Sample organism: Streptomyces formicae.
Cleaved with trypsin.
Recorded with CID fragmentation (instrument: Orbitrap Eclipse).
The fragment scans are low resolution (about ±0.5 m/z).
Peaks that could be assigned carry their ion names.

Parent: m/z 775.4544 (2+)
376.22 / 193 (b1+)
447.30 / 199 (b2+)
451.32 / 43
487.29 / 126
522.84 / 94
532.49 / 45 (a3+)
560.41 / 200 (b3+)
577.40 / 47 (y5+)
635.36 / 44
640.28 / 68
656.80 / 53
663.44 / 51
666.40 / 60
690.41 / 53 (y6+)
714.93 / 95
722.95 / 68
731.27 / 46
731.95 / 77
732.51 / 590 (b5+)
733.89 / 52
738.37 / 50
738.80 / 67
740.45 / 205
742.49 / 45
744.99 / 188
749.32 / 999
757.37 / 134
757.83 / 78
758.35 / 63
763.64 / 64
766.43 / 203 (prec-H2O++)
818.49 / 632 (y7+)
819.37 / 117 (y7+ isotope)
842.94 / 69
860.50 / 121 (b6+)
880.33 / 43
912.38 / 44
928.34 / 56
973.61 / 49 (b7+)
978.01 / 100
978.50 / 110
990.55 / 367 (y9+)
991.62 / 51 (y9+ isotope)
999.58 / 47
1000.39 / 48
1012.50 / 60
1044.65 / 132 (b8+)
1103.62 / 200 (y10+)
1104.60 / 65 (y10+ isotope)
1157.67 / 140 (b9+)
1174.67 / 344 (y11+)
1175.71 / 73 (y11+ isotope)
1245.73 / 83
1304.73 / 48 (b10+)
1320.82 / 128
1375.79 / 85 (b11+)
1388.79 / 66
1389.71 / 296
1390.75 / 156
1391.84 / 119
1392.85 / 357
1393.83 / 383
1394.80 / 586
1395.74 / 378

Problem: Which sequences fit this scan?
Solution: [TMTpro]-AAIGDQLALFAR, almost certain

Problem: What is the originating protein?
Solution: Transcriptional regulator, TetR family (KY5_5640c, A0A291QGH6), residues 126 to 137.

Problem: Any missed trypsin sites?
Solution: Count: 0.

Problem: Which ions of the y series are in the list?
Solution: y5, y6, y7, y9, y10 and y11.